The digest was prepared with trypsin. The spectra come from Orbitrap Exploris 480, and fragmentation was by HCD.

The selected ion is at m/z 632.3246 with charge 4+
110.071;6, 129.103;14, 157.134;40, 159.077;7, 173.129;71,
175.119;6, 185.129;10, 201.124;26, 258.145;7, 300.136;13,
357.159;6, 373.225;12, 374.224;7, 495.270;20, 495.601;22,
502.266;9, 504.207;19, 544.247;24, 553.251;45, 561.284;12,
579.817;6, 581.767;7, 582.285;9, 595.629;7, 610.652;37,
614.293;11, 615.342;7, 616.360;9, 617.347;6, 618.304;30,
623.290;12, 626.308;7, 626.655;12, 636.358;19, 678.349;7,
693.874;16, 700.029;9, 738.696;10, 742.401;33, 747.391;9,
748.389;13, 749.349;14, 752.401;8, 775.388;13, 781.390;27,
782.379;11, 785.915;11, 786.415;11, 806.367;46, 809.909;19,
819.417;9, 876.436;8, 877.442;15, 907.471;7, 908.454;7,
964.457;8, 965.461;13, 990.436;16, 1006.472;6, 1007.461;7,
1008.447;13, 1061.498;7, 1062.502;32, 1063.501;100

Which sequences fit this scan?
AIEDHFDKSPDLEEQLRAREK
ID confidence: 99%
Alternative assignments: none in contention

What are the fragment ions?
110.071 (Imm-H), 129.103 (y1-H2O), 157.134 (a2), 185.129 (b2), 258.145 (y2-H2O), 495.270 (y12+++), 495.601 (y12+++ isotope), 579.817 (y9++), 623.290 (b16+++), 636.358 (y10++), 693.874 (y11++), 700.029 (y17+++), 742.401 (y12++), 749.349 (b13++), 781.390 (y19+++), 785.915 (y13++), 786.415 (y13++ isotope), 907.471 (y15++)

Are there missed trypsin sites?
Missed cleavage count: 3; located after K8, R17 and R19.